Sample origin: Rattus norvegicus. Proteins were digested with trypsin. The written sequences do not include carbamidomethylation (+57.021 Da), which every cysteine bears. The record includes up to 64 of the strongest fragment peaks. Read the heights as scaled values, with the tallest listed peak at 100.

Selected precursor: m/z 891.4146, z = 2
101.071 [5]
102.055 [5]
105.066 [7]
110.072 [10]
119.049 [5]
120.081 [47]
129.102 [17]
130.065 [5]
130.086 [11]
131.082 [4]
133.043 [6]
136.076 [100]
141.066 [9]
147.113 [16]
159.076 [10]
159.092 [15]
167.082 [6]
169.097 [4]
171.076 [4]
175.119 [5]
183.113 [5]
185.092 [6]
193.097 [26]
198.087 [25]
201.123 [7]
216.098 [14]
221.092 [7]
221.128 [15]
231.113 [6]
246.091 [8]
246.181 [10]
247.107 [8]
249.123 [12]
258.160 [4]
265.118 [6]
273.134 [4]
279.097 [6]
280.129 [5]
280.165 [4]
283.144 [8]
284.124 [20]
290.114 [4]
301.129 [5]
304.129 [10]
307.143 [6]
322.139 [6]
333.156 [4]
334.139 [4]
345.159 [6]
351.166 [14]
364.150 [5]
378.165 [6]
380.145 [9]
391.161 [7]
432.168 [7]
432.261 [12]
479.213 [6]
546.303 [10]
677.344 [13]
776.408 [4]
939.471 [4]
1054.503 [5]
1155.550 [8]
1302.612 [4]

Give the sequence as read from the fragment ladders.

Precursor (2+) at m/z 891.4146: neutral mass 1780.815 Da.

y ladder as read from the C-terminus, with water plus a proton (19.018) as the base:
y1 147.113: +128.095 = K
y2 246.181: +99.068 = V
y3 432.261: +186.080 = W
y4 546.303: +114.042 = N
y5 677.344: +131.041 = M
y6 776.408: +99.064 = V
y7 939.471: +163.063 = Y
y8 1054.503: +115.032 = D
y9 1155.550: +101.047 = T
y10 1302.612: +147.062 = F
What remains between the final y ion and the whole peptide (MH+)? 479.21 = residues not identified by this step

Here is the b series, read from the N-terminus and starting from a proton (1.007):
b2 159.076: +158.069 = a gap (could be A + S, or G + T, in either order)
b3 216.098: +57.022 = G

b 216.098 plus y 1302.612 differs from the neutral mass plus two protons by 264.12 = a gap (could be T + Y, in either order)

Combined: {158.069}G{264.12}FTDYVMNWVK. These steps give only the mass of each gap.

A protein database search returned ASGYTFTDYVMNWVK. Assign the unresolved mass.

158.069: AS, 158.069 by calculation
264.12: YT, 264.111 by calculation
Calculated mass 1780.813 Da; observed 1780.815 Da.

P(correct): 99%
Fragment assignments:
mz,ion
136.076,imm Y
120.081,imm F
193.097,internal GY-CO
198.087,b3-H2O
129.102,y1-H2O
147.113,y1
159.092,imm W
221.128,internal TF-CO
216.098,b3
677.344,y5
249.123,internal TF
432.261,y3
130.086,y1-NH3
246.181,y2
304.129,internal GYT-H2O
546.303,y4
159.076,b2
141.066,b2-H2O
380.145,internal TDY
1155.550,y9
246.091,internal MN
247.107,internal YT-H2O
221.092,internal GY
432.168,internal MNW
345.159,internal VMN
322.139,internal GYT
265.118,internal YT
378.165,internal DYV
279.097,internal DY
231.113,internal TF-H2O
479.213,internal TDYV
364.150,internal FTD
301.129,internal NW
1054.503,y8
776.408,y6
131.082,a2
273.134,internal NW-CO
1302.612,y10
939.471,y7